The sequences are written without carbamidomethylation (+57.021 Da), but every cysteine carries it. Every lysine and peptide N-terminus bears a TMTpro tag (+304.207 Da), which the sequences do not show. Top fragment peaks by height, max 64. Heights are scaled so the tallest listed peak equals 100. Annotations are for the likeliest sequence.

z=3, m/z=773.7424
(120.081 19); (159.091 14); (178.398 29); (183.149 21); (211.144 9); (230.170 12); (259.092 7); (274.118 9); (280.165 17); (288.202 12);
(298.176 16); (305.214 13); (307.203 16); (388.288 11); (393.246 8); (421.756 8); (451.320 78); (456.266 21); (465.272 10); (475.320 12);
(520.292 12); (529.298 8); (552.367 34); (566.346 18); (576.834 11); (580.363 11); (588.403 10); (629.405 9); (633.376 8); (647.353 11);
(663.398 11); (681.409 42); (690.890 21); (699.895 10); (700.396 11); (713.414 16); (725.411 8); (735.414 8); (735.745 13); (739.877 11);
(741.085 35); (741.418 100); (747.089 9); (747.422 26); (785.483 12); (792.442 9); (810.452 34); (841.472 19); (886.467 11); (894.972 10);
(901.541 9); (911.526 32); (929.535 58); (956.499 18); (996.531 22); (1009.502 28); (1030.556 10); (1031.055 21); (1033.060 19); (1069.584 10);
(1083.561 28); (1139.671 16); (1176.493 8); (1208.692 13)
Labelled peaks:
451.320 y1 +K
566.346 y2 +D
713.414 y3 +F
841.472 y4 +Q
956.499 y5 +D
1069.584 y6 +L
739.877 b9^2
629.405 b3-98
520.292 b6-98^2
576.834 b7-98^2
633.376 b8-98^2
690.890 b9-98^2
741.085 parent-98^3
120.081 imm. F
305.214 intact tag
Candidate peptides:
1. RVS[+79.9663]LHCLLDQFDK, probability 99%
PTMs: phosphorylation on S3 | Chemical formula: C87[13C]14H166N23[15N]4O30PS | Monoisotopic mass: 2318.2103 Da | Explained intensity: 25% | Bonds covered: 6 of 12 | Protein match: Protein DENND6A (DENND6A, Q8IWF6) | Neutral mass: 2318.205 Da

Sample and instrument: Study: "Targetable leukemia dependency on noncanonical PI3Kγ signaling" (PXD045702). The sample was prepared from Homo sapiens. Digestion of the proteins employed trypsin. Run on Orbitrap Fusion Lumos, fragmented with HCD.